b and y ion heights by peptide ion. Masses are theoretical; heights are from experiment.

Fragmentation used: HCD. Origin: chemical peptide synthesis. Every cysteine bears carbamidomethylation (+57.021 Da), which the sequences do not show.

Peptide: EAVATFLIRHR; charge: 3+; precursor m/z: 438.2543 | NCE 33
175.119 [460] (y(1)); 201.087 [60] (b(2)); 312.178 [70] (y(2)); 347.727 [30] (y(5)++); 421.261 [140] (y(6)++); 471.785 [430] (y(7)++); 507.304 [1000] (y(8)++); 556.838 [320] (y(9)++); 581.363 [20] (y(4)); 592.357 [90] (y(10)++)

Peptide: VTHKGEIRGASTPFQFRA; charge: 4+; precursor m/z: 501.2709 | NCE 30
201.123 [20] (b(2)); 246.156 [30] (y(2)); 261.145 [10] (y(4)++); 338.182 [50] (b(3)); 383.206 [240] (y(6)++); 393.224 [340] (y(3)); 413.226 [20] (b(12)+++); 466.277 [40] (b(4)); 521.283 [740] (y(4)); 523.299 [40] (b(5))
525.296 [40] (b(10)++); 568.812 [130] (b(11)++); 601.320 [120] (y(16)+++); 619.336 [1000] (b(12)++); 635.003 [30] (y(17)+++); 652.341 [30] (b(6)); 667.862 [10] (b(13)++); 668.352 [270] (y(5)); 741.397 [50] (b(14)++); 765.404 [80] (y(6))
768.900 [10] (y(14)++); 832.947 [10] (y(15)++)

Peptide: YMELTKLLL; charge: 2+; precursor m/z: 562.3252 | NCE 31
132.102 [582] (y(1)); 295.111 [907] (b(2)); 424.154 [814] (b(3)); 486.365 [465] (y(4)); 587.413 [604] (y(5)); 700.497 [768] (y(6)); 829.539 [1000] (y(7)); 879.464 [523] (b(7))

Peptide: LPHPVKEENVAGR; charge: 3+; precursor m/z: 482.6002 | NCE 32
175.119 [128] (y(1)); 211.144 [64] (b(2)); 232.140 [77] (y(2)); 303.178 [513] (y(3)); 348.203 [141] (b(3)); 402.246 [154] (y(4)); 451.738 [295] (y(8)++); 501.272 [103] (y(9)++); 516.289 [154] (y(5)); 544.324 [13] (b(5))
549.799 [1000] (y(10)++); 618.328 [141] (y(11)++); 645.331 [141] (y(6)); 666.855 [26] (y(12)++); 774.374 [192] (y(7)); 902.469 [231] (y(8)); 1001.537 [64] (y(9)); 1098.590 [90] (y(10))